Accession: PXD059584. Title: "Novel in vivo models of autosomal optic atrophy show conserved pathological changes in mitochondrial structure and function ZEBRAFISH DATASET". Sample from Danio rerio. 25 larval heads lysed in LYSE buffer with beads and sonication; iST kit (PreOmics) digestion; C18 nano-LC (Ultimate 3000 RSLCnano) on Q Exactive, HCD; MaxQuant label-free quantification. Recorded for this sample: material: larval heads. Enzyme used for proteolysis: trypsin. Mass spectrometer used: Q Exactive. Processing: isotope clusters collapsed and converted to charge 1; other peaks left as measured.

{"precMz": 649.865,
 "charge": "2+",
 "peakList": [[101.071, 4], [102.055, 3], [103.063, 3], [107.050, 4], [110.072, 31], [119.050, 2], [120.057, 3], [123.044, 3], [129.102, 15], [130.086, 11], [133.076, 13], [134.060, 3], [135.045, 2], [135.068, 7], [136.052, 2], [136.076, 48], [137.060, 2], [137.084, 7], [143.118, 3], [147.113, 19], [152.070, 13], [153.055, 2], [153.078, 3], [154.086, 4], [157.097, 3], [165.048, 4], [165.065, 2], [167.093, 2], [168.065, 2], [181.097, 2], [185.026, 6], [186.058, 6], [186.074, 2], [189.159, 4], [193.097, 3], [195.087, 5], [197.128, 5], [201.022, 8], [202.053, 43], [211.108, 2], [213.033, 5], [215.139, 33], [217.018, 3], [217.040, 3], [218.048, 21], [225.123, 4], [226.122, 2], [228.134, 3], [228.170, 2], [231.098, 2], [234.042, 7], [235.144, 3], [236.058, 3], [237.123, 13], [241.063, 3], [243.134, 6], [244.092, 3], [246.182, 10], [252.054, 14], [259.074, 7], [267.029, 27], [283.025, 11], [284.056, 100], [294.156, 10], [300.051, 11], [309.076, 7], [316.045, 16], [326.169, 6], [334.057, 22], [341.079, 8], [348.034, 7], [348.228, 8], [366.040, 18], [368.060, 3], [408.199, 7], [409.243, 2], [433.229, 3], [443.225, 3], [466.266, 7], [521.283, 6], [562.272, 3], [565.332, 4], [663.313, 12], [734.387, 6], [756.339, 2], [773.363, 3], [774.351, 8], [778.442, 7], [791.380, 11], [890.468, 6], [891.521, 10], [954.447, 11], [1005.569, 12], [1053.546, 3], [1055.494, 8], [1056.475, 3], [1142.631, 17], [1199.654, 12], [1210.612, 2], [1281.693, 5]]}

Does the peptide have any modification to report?
None to report.

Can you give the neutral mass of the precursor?
1297.715 Da, found by subtracting 1.00728 from the m/z and multiplying the difference by 2.

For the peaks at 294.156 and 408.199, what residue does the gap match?
A gap of 114.043 fits asparagine (N), residue mass 114.043.

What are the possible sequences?
VGHNINVVGYVK (confidence 99%)

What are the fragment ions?
* 147.113 = y(1)
* 246.182 = y(2)
* 409.243 = y(3)
* 466.266 = y(4)
* 565.332 = y(5)
* 778.442 = y(7)
* 891.521 = y(8)
* 1005.569 = y(9)
* 1142.631 = y(10)
* 1199.654 = y(11)
* 157.097 = b(2)
* 294.156 = b(3)
* 408.199 = b(4)
* 521.283 = b(5)
* 734.387 = b(7)
* 1053.546 = b(10)
* 130.086 = y(1)-17
* 228.170 = y(2)-18
* 129.102 = a(2)
* 110.072 = imm(H)
* 136.076 = imm(Y)

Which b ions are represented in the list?
b2, b3, b4, b5, b7 and b10.

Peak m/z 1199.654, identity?
Identity of m/z 1199.654: y(11) - the last 11 residues (GHNINVVGYVK), charge 1+.

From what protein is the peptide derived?
Titin isoform X1 (ttn.2, A0AC58GHF7), residues 16618 to 16629.

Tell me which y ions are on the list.
y1, y2, y3, y4, y5, y7, y8, y9, y10 and y11.